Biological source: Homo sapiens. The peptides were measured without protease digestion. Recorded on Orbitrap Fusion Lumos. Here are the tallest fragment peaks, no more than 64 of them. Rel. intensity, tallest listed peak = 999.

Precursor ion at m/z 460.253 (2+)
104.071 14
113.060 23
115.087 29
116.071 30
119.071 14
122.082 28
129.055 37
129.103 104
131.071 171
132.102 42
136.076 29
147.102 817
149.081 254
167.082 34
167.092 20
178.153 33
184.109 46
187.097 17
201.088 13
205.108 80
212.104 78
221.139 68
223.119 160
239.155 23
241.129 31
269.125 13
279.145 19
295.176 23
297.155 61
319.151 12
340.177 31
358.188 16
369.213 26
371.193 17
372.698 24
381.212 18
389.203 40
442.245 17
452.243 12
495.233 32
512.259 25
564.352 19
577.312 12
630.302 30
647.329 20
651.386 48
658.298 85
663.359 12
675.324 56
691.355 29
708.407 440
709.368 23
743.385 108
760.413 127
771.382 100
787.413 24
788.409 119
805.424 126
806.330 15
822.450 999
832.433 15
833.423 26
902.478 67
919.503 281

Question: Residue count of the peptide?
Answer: A total of 8 residues.

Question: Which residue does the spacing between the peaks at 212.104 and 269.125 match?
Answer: Gap of 57.021 observed, consistent with residue mass 57.021 for glycine (G).

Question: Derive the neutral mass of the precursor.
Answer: First m/z − 1.00728, then × 2: 918.491 Da.

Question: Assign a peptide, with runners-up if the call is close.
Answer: PNGSRYLL (very strong)

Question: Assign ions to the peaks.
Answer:
822.450,y7
708.407,y6
919.503,precursor
760.413,a7
805.424,y7-NH3
788.409,b7
771.382,b7-NH3
658.298,b6-NH3
212.104,b2
675.324,b6
651.386,y5
184.109,a2
132.102,y1
495.233,b5-NH3
241.129,a3
136.076,imm(Y)
512.259,b5
647.329,a6
564.352,y4
269.125,b3

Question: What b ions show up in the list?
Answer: b2, b3, b5, b6 and b7.